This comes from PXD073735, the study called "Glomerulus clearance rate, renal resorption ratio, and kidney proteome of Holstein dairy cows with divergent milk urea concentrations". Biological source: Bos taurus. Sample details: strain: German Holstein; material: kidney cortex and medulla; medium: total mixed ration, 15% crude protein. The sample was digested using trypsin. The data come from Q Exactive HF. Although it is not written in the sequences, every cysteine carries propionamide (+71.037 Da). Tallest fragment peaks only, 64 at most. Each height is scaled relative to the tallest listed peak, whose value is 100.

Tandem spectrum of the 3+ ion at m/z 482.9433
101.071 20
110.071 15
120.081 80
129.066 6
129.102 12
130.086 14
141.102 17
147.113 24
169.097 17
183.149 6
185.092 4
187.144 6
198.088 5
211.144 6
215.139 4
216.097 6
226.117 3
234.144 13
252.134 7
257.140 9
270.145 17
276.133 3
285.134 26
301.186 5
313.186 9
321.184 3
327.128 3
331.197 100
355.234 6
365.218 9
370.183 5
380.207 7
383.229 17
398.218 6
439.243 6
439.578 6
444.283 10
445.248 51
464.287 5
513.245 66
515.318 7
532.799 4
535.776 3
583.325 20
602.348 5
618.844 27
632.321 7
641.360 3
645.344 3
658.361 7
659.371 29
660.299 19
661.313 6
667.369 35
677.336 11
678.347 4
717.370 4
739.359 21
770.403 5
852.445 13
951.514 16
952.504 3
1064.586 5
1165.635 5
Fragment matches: 129.102 (y1-H2O), 130.086 (y1-NH3), 147.113 (y1), 183.149 (a2), 211.144 (b2), 252.134 (int PAT-H2O), 270.145 (int PAT), 355.234 (a4), 365.218 (b4-H2O), 370.183 (y7^2), 383.229 (b4), 445.248 (y13^3), 532.799 (y10^2), 583.325 (y11^2), 618.844 (y12^2), 658.361 (y13-H2O^2), 667.369 (y13^2), 739.359 (y7), 852.445 (y8), 951.514 (y9), 1064.586 (y10), 1165.635 (y11)
Proposed peptides:
- IPATIVLPEGTSVK, carrying a sodium ion in place of a proton (+21.982 Da) at an undetermined site | 90%
Taxon: Bos taurus | Measured neutral mass: 1445.808 Da